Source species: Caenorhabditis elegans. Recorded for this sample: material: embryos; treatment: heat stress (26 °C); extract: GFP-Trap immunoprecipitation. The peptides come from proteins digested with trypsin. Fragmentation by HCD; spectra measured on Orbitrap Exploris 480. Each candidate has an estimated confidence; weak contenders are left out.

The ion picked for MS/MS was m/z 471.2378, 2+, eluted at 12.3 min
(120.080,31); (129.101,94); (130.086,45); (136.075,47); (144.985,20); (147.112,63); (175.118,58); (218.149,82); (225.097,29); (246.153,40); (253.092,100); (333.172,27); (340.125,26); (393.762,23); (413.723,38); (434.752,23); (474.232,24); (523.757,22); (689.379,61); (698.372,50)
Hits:
- DHSIGVDAK (confidence 0.99)
Modifications: none | Calculated monoisotopic mass: 940.4614 Da
Marked peaks: y1-18 at 129.101; y1-17 at 130.086; y1 at 147.112; y2 at 218.149; a2 at 225.097; b2 at 253.092; y3 at 333.172; b3 at 340.125; y8(2+) at 413.723; y7 at 689.379